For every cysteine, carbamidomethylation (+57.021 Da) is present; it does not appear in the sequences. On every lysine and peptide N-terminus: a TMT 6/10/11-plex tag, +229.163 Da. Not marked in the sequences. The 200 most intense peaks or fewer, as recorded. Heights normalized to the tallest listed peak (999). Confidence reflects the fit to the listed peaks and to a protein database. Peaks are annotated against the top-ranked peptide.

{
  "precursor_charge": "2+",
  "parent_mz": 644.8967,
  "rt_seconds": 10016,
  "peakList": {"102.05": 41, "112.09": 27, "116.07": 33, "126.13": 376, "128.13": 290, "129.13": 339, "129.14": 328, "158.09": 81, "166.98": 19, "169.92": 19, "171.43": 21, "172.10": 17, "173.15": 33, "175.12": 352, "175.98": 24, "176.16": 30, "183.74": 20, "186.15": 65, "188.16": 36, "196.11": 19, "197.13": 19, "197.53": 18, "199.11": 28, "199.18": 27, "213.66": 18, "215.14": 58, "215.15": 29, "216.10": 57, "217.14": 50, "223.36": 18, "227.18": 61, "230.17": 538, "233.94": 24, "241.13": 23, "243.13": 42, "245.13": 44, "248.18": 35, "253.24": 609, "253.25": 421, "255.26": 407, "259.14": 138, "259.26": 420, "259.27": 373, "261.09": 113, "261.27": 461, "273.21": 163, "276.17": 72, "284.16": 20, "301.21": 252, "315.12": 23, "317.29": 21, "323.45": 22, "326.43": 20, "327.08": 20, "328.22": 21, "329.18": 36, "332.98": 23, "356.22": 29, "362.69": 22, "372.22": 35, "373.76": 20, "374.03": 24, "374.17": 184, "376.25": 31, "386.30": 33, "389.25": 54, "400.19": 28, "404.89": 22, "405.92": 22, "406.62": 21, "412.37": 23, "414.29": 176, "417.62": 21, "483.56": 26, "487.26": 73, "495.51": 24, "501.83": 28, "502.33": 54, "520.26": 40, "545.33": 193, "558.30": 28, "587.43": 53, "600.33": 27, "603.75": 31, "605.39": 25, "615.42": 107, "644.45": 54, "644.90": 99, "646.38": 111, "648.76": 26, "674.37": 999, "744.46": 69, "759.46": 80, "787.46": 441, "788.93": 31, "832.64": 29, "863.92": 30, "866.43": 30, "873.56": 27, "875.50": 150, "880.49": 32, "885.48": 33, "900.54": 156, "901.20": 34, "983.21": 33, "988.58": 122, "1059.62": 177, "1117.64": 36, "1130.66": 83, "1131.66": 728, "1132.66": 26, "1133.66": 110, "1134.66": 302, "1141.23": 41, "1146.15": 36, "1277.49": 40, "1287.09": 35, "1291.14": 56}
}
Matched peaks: [(175.12, "y1"), (276.17, "y2"), (389.25, "y3"), (502.33, "y4"), (615.42, "y5"), (744.46, "y6"), (875.50, "y7"), (988.58, "y8"), (301.21, "b1"), (414.29, "b2"), (545.33, "b3"), (674.37, "b4"), (787.46, "b5"), (900.54, "b6"), (158.09, "y1-17"), (259.14, "y2-17"), (372.22, "y3-17"), (273.21, "a1"), (386.30, "a2"), (646.38, "a4"), (759.46, "a5"), (644.90, "p^2"), (328.22, "LLT internal"), (356.22, "EIL internal"), (374.17, "LME internal"), (487.26, "LMEI internal"), (102.05, "imm(E)"), (112.09, "imm(R-17)"), (230.17, "whole tag"), (126.13, "reporter ion"), (128.13, "reporter ion"), (129.13, "reporter ion"), (129.14, "reporter ion")]
Assignment: ALMEILLTR [near certain]
Modifications: only the fixed ones | Precursor mass error: +0.1 ppm | Intensity explained: 49% | Cleavages seen: 8 of 8 | Protein: Annexin (MGAL_10B023205, A0A8B6D3G0) | Measured neutral mass: 1287.779 Da | Stretches of unproven order: none

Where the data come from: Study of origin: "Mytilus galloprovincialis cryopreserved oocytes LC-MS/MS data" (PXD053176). Source organism: Mytilus galloprovincialis. The sample: material: oocytes; multiplexed conditions: seawater control, DMSO 1.5 M, ethylene glycol 1.5 M, each cryoprotectant with flash freezing or monitored slow freezing; fraction: 8. The proteins underwent trypsin digestion. Tandem mass spectra were obtained on LTQ Orbitrap Elite.